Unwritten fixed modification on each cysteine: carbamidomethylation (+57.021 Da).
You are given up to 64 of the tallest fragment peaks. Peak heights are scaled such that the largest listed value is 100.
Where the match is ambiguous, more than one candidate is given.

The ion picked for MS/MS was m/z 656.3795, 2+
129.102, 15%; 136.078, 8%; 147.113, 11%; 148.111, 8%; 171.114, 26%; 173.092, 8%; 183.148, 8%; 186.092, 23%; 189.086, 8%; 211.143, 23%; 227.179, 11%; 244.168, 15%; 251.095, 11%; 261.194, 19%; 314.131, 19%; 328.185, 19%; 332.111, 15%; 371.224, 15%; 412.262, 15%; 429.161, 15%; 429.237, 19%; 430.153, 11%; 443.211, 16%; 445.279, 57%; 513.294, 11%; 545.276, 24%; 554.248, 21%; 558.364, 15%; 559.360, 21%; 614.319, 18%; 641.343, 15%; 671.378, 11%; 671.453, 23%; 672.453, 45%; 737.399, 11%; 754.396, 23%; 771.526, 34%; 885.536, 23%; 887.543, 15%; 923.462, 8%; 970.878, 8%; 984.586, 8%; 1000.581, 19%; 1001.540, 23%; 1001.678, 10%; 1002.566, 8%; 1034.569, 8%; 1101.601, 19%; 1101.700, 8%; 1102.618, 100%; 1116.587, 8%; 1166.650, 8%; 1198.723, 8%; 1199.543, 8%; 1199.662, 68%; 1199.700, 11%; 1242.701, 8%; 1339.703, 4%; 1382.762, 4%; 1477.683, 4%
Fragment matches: 129.102 = y1-18, 147.113 = y1, 183.148 = a2, 211.143 = b2, 328.185 = internal DVL, 332.111 = internal TDD, 371.224 = y3-17, 429.161 = internal PTDD, 445.279 = y4, 558.364 = y5, 671.453 = y6, 754.396 = b7, 885.536 = y8, 1000.581 = y9, 1034.569 = b10-18, 1101.601 = y10
Candidates: {"LPTDDVLLGQIK": 0.99}
Mods: none
Explained intensity: 29%
Cleavages seen: 7 of 11

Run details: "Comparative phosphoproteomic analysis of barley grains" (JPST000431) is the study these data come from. Recorded for this sample: organism: Hordeum vulgare; material: seed embryo; extract: phosphopeptide enrichment (HAMMOC). Proteins were subjected to digestion with trypsin. Mass spectrometer: TripleTOF 5600.